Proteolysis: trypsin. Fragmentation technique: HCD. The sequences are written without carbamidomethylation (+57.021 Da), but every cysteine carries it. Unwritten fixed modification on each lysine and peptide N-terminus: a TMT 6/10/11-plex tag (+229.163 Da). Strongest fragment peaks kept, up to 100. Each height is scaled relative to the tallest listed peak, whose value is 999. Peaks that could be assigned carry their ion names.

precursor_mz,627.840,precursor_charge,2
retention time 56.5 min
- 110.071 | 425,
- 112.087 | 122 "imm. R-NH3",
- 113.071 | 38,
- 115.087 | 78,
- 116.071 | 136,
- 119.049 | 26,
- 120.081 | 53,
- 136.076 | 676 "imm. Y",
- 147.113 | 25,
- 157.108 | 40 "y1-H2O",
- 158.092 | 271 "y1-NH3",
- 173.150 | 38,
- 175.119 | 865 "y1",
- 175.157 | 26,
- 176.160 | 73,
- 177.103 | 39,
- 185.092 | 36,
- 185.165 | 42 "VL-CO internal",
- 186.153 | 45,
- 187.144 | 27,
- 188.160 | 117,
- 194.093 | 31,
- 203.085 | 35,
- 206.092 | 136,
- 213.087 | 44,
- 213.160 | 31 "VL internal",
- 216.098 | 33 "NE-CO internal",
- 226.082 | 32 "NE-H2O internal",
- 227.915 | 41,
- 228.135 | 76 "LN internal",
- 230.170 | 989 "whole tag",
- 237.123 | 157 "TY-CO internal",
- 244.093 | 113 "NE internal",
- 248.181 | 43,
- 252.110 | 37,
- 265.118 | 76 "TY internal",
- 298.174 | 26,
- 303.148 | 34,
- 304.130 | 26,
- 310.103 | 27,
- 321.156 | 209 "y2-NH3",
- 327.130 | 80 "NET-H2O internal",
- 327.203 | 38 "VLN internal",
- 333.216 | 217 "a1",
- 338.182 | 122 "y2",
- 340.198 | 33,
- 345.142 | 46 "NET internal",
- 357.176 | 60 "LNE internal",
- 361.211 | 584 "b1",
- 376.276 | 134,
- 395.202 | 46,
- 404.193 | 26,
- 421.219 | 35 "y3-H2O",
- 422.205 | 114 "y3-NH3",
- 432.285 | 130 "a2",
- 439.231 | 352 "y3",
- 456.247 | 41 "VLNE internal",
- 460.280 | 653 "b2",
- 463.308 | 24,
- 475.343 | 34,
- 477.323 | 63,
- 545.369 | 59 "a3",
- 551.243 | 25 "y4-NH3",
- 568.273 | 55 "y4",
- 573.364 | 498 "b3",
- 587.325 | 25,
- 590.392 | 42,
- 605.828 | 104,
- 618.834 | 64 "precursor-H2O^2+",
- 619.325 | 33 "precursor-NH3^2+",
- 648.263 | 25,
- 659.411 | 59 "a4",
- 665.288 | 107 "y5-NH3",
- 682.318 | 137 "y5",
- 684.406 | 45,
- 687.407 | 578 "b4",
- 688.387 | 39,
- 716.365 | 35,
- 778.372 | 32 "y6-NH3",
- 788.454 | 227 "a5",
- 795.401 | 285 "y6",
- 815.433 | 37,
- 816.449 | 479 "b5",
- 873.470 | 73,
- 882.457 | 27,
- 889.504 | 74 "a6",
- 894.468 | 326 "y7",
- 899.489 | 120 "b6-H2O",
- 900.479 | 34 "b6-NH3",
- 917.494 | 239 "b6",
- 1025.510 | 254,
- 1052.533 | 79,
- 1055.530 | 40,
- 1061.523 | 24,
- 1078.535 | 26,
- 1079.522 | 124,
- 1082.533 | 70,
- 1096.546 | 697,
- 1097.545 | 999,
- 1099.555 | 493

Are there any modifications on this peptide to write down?
No modifications to list.

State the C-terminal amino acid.
R = arginine.

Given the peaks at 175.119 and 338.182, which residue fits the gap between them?
Gap of 163.063 observed, consistent with residue mass 163.063 for tyrosine (Y).

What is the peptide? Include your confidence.
MVLNETYR
P(correct): 99%

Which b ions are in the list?
b1, b2, b3, b4, b5 and b6.

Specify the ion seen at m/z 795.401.
For m/z 795.401, the assignment is y6: the last 6 residues (LNETYR), charge 1+.

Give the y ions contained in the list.
y1, y2, y3, y4, y5, y6 and y7.